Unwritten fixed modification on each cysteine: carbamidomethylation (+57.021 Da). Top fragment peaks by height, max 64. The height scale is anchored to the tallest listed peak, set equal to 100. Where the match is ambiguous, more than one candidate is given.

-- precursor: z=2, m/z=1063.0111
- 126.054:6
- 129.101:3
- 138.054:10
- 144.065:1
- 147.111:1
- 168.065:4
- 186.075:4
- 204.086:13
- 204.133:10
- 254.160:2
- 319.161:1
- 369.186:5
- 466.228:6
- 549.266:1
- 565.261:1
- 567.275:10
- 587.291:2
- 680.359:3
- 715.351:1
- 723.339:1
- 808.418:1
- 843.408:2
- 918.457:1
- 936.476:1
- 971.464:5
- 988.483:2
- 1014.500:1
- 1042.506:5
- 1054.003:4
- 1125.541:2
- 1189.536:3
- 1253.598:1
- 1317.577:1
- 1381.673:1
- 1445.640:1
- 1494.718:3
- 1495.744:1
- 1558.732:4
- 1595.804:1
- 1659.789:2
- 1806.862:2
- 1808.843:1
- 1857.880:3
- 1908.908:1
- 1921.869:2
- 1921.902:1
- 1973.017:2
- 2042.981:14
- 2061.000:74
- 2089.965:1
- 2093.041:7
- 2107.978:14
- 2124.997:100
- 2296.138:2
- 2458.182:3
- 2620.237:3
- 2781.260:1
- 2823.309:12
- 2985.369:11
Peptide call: RPDFAQQQAM[Oxidation]QQLTFDGK (confidence 0.99)
Calculated monoisotopic mass: 2124.0058 Da
Error: +0.9 ppm
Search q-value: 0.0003
Stretches of unproven order: R1-P2, F4-A5
What each peak is: parent 2124.997, y2 204.133, y5 567.275, y4 466.228, b9 1042.506, b3 369.186, b8 971.464, b13 1558.732, parent-H2O(2+) 1054.003, b10 1189.536, y6 680.359, y1-H2O 129.101, b16-CH4SO 1857.880, b5 587.291, b7 843.408, b2 254.160, b14 1659.789, b15 1806.862, b10-CH4SO 1125.541, y3 319.161, b6 715.351, b11-CH4SO 1253.598, y8 936.476, b12 1445.640, y5-H2O 549.266, b16 1921.902, y1 147.111, y8-H2O 918.457, y7 808.418, b12(2+) 723.339

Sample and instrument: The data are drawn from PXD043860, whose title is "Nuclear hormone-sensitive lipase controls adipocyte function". The sample comes from Homo sapiens. Protease used: trypsin. Data were collected on Q Exactive. Where isotope peaks gave a fragment's charge, it was converted to its singly charged m/z.